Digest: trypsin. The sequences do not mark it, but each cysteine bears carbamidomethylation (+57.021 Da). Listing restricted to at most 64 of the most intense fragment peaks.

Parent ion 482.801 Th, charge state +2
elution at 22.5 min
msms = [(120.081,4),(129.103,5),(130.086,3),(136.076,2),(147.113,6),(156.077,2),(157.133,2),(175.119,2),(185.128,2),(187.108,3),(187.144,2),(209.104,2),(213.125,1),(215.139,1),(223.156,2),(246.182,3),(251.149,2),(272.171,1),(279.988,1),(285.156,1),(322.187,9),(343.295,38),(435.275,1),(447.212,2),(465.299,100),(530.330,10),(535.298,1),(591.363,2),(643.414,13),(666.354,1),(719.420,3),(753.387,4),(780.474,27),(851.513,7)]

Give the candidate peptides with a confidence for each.
LAHLGVQVK (99%)

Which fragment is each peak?
y1 +K (147.113); y2 +V (246.182); y5 +GVQ (530.330); y6 +L (643.414); y7 +H (780.474); y8 +A (851.513); b2 +LA (185.128); b3 +H (322.187); b4 +L (435.275); b6 +GV (591.363); b7 +Q (719.420); y1-H2O (129.103); y1-NH3 (130.086); a2 (157.133); GVQ internal (285.156)

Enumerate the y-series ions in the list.
y1, y2, y5, y6, y7 and y8.